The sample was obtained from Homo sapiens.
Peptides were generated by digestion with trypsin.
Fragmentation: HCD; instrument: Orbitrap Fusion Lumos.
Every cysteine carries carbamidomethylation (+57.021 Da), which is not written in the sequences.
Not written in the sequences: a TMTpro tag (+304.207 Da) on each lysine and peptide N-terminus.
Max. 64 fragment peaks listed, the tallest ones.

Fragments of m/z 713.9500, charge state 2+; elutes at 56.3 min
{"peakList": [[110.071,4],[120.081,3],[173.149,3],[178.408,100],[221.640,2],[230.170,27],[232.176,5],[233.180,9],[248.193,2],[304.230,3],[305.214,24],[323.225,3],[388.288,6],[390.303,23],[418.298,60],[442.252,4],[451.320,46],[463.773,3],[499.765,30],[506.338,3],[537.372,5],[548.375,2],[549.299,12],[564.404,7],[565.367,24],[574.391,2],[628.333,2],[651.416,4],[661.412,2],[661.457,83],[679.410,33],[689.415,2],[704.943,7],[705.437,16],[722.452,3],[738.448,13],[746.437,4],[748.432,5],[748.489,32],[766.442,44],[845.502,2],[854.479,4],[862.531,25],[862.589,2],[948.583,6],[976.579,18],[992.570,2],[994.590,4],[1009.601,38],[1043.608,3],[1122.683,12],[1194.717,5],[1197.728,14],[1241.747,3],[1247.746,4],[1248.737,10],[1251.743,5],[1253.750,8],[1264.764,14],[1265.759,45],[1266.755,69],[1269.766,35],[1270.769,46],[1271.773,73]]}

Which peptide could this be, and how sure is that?
- LFNSPLK | 0.99

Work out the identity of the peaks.
451.320: y1, 564.404: y2, 661.457: y3, 748.489: y4, 862.531: y5, 1009.601: y6, 418.298: b1, 565.367: b2, 679.410: b3, 766.442: b4, 976.579: b6, 845.502: y5-NH3, 992.570: y6-NH3, 748.432: b4-H2O, 390.303: a1, 537.372: a2, 651.416: a3, 738.448: a4, 948.583: a6, 704.943: parent-H2O(2+), 705.437: parent-NH3(2+), 120.081: Imm-F, 305.214: tag ion

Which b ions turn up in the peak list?
b1, b2, b3, b4 and b6.

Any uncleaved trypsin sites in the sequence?
Count: 0.